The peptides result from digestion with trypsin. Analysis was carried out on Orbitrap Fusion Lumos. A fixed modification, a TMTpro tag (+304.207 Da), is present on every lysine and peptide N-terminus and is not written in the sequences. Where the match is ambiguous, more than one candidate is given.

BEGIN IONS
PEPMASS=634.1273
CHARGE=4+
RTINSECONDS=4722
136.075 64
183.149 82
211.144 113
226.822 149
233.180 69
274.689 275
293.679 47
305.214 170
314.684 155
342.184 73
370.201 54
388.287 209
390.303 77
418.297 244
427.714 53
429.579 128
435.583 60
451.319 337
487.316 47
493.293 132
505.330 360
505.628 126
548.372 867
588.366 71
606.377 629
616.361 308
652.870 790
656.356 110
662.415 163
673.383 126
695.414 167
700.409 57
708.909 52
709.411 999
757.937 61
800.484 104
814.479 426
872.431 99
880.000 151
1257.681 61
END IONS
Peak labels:
b7^2+	709.411
y2	548.372
b6^2+	652.870
b9^2+	814.479
y1	451.319
y2^2+	274.689
cleaved tag	305.214
y3	662.415
b10^2+	880.000
b2	493.293
int LP	211.144
b3	656.356
b5	872.431
int LP-CO	183.149
int PLM	342.184
imm Y	136.075
b8^2+	757.937
b7-H2O^2+	700.409
Best match: STYTDKLPLMINPK [99%]
Calculated mass: 2532.4807 Da
Precursor mass error: -0.2 ppm
Intensity explained: 60%
Bond coverage: 11 of 13
Observed mass: 2532.480 Da